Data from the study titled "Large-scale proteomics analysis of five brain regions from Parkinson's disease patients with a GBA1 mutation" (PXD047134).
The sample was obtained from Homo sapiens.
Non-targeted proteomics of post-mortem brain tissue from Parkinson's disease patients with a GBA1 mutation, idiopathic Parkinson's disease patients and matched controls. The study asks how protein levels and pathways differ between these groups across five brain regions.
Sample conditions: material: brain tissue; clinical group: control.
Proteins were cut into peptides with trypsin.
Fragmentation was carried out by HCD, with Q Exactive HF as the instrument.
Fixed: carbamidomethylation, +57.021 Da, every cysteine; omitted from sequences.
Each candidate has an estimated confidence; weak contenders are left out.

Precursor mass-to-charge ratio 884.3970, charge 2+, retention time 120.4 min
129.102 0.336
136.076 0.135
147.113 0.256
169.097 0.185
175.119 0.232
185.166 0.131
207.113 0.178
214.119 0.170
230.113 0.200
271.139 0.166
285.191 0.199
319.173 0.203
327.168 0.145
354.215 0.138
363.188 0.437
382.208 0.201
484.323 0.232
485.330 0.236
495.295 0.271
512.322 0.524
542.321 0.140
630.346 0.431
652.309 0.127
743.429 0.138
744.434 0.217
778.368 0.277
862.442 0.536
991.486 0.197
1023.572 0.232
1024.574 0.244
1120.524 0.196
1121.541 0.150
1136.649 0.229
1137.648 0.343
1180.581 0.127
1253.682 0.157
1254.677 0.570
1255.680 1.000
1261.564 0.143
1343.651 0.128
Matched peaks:
| m/z | ion |
|---|---|
| 175.119 | y1 |
| 319.173 | y3 |
| 652.309 | y6 |
| 862.442 | y8 |
| 991.486 | y9 |
| 1120.524 | y10 |
Candidate: SSGPGDFEEPIAFDGSR (90%)
Monoisotopic mass: 1766.7748 Da
Precursor mass error: +2.7 ppm
Bonds covered: 6 of 16
From protein: Interleukin-1 receptor accessory protein-like 1 (IL1RAPL1, Q9NZN1)
Probable second peptide in the scan: KGVNLPGAAVDLPAVSEK [z=2] - y1 147.113, b3 285.191, y3 363.188, b5 512.322, y6 630.346, y7 743.429, y13 1253.682